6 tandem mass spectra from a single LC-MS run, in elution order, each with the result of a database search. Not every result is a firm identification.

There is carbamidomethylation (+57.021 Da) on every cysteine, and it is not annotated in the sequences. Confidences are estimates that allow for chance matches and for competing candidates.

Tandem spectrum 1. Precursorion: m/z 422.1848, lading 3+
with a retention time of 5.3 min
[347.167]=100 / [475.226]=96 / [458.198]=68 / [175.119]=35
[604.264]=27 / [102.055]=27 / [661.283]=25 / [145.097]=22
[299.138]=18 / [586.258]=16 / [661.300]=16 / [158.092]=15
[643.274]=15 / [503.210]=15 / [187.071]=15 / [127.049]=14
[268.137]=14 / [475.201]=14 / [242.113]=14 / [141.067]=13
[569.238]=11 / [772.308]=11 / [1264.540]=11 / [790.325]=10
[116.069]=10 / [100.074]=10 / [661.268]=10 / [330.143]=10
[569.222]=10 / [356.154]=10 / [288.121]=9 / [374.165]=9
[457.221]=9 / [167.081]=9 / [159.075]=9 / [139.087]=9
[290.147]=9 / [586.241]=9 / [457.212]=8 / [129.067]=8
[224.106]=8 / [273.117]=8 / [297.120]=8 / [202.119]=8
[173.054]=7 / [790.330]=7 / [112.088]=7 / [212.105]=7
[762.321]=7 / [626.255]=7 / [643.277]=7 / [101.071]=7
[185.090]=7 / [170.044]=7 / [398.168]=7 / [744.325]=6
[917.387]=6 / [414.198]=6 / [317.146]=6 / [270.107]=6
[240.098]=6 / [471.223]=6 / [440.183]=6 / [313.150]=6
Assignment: unidentified
Precursor neutral mass: 1263.533 Da

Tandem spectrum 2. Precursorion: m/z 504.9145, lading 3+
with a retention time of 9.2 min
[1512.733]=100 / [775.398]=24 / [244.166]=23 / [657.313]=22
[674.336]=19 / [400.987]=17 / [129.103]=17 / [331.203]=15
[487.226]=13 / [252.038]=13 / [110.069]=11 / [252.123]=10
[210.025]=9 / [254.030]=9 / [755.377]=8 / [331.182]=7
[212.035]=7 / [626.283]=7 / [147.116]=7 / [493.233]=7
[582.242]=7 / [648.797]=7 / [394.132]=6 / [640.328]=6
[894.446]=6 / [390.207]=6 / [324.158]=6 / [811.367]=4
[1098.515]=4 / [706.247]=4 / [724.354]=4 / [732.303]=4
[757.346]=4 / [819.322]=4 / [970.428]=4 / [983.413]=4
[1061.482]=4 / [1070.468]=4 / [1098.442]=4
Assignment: KANTEGHTDIDSPK (90%)
Precursor mass error: +0.0 ppm; Backbone bonds with an ion: 7 of 13; Precursor neutral mass: 1511.722 Da; Stretches of unproven order: K1-A2, N3-T4, E5-H7, D9-D11
Peak identities: y1 147.116, y2 244.166, y3 331.203, y6 674.336, y7 775.398, y10 1098.515, y12^2+ 657.313, y1-18 129.103, y8-18 894.446, y12-17^2+ 648.797, b12-18^2+ 626.283, immonium H 110.069

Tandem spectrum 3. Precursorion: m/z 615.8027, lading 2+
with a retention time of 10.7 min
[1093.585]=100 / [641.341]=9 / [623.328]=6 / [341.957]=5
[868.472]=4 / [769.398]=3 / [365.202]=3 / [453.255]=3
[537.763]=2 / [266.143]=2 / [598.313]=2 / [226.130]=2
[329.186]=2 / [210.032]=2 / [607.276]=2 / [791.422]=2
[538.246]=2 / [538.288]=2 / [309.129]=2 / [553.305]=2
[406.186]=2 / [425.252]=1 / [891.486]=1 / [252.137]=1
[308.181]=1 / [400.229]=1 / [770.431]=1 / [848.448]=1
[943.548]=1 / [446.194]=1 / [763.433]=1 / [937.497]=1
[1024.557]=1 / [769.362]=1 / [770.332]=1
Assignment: none found
Precursor neutral mass: 1229.591 Da

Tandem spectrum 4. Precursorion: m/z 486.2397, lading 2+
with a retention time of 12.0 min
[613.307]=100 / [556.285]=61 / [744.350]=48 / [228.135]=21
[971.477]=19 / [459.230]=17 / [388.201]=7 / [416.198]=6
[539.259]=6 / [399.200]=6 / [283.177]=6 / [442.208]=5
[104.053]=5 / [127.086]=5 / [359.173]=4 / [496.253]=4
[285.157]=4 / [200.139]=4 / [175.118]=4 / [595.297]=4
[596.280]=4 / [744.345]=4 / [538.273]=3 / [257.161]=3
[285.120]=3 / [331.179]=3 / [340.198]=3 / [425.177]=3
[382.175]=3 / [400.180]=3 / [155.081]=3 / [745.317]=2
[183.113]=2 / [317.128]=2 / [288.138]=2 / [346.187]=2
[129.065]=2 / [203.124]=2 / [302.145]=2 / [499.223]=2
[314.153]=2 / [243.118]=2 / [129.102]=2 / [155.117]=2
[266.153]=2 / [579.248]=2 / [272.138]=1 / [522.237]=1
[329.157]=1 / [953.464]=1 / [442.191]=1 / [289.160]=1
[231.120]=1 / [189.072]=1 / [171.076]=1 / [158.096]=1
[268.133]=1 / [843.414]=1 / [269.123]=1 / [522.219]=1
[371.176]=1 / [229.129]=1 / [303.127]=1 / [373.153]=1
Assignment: AGVMGPP(+15.99)GNR (99%)
Precursor mass error: -0.6 ppm; Backbone bonds with an ion: 8 of 9; Precursor neutral mass: 970.465 Da; Stretches of unproven order: A1-G2
Peak identities: y1 175.118, y2 289.160, y3 346.187, y4 459.230, y5 556.285, y6 613.307, y7 744.345, y8 843.414, b2 129.065, b3 228.135, b4 359.173, b5 416.198, y2-17 272.138, y3-17 329.157, y4-17 442.208, y5-17 539.259, y6-17 596.280, a3 200.139, a4 331.179, a5 388.201, precursor 971.477, int GP-28 127.086, int GP 155.081, int P(+15.99)G 171.076, int P(+15.99)GN 285.120, int GVM 288.138, int PP(+15.99)GN 382.175, immonium M 104.053

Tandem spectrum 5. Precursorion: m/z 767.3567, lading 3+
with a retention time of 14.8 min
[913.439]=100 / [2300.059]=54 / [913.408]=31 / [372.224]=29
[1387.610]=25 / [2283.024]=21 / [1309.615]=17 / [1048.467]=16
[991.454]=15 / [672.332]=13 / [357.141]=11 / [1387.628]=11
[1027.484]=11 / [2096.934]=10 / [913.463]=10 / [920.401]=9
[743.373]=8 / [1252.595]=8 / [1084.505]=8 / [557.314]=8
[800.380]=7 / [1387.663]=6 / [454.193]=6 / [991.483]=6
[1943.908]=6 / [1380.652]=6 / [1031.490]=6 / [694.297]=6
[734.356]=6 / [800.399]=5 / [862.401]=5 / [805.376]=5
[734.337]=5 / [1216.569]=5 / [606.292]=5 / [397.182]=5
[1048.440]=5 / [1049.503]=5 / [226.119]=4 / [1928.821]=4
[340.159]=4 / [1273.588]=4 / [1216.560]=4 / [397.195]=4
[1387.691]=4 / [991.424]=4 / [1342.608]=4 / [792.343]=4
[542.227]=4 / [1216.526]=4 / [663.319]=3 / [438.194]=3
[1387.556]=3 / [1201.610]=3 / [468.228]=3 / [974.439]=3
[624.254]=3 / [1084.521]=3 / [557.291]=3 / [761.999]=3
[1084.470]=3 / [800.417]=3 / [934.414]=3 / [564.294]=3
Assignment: no peptide assigned
Precursor neutral mass: 2299.048 Da

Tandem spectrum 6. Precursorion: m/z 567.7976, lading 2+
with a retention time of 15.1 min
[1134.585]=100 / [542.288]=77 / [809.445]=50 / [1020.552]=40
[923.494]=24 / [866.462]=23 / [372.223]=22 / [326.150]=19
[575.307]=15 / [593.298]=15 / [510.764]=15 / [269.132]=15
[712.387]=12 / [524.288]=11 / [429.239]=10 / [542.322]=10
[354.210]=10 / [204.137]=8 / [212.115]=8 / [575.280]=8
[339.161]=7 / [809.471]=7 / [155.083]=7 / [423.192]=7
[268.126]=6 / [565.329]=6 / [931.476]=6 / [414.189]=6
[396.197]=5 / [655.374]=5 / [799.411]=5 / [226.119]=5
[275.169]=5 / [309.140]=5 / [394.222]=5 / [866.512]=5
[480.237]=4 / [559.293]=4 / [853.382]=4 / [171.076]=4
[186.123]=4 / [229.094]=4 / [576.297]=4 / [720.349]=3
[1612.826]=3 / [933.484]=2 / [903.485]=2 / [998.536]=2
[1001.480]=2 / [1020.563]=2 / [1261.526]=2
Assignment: unassigned
Precursor neutral mass: 1133.581 Da

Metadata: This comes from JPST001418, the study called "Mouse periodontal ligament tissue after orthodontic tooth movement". Sample origin: Mus musculus. The protease here was trypsin. The data come from TripleTOF 5600.